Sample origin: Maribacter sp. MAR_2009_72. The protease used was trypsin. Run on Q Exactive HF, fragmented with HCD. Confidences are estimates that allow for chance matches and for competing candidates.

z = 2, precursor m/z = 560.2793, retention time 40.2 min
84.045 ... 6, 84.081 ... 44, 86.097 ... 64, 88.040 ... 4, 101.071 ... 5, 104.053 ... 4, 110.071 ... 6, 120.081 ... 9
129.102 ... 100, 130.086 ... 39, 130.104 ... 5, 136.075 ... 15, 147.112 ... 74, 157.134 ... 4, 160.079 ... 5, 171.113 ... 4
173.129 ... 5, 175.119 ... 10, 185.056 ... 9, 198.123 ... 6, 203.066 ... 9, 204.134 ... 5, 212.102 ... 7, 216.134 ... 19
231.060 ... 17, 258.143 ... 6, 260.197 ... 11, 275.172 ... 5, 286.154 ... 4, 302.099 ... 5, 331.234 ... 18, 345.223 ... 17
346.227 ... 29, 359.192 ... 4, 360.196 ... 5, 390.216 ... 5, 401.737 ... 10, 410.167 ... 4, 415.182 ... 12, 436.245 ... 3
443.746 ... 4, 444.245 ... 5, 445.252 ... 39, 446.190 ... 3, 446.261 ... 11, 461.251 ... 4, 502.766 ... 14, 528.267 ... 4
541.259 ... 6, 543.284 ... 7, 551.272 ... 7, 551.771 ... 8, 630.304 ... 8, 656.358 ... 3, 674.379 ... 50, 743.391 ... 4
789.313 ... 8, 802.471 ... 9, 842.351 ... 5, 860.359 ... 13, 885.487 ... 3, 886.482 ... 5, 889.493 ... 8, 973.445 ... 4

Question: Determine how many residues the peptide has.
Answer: Residues: 10.

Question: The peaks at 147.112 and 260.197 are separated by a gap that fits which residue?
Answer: A gap of 113.085 fits leucine or isoleucine (L/I), residue mass 113.084.

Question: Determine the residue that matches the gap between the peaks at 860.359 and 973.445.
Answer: The peaks are 113.086 apart, matching leucine or isoleucine (L/I) with residue mass 113.084.

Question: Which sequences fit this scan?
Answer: DDSKLDDAIK
How sure: secure

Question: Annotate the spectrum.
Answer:
  84.081 immonium K-NH3
  86.097 immonium L/I
  88.040 a1
  129.102 y1-H2O
  130.086 y1-NH3
  130.104 y1-H2O iso1
  147.112 y1
  198.123 SK-H2O internal
  203.066 a2
  216.134 SK internal
  231.060 b2
  260.197 y2
  302.099 DDA internal
  331.234 y3
  401.737 y7++
  415.182 LDDA internal
  436.245 y8-H2O++
  444.245 DSKL internal
  445.252 y8++
  446.190 b4
  446.261 y4
  502.766 y9++
  541.259 b5-H2O
  543.284 y5-H2O
  551.272 parent-H2O++
  551.771 parent-NH3++
  656.358 y6-H2O
  674.379 y6
  789.313 b7
  802.471 y7
  842.351 b8-H2O
  860.359 b8
  889.493 y8
  973.445 b9